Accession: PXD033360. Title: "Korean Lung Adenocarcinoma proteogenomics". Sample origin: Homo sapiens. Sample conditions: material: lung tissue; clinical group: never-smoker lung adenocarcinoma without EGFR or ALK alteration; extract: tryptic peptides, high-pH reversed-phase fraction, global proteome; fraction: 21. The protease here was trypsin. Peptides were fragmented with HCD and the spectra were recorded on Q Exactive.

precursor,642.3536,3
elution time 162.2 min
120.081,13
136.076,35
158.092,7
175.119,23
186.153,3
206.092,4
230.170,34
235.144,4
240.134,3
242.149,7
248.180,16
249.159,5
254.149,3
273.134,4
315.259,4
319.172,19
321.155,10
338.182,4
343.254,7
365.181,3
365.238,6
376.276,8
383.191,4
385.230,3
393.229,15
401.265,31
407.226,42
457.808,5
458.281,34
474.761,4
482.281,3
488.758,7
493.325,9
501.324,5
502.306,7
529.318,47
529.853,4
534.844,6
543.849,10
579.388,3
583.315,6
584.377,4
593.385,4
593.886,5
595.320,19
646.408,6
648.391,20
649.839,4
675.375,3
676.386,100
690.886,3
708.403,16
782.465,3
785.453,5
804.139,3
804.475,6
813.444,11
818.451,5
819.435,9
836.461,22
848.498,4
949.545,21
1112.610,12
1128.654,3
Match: (tmt)-IDAFHYIQLGTVYR (prob. 99%)
Mods: a TMT 6/10/11-plex tag on the N-terminus
Mass error: -1.0 ppm
Bonds covered: 11 of 13
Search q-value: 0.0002
Species: Homo sapiens
Observed mass: 1924.039 Da
Residues the ladder does not order: G10-V12
Peak labels: 676.386 b4, 529.318 b3, 407.226 b5²⁺, 136.076 Imm-Y, 458.281 b2, 230.170 tag ion, 175.119 y1, 836.461 y7, 949.545 y8, 648.391 a4, 595.320 y5, 708.403 y6, 120.081 Imm-F, 1112.610 y9, 813.444 b5, 321.155 y2-NH3, 819.435 y7-NH3, 343.254 b1, 488.758 b6²⁺, 158.092 y1-NH3, 242.149 int. IQ, 785.453 a5, 501.324 a3, 818.451 y7-H2O, 315.259 a1, 338.182 y2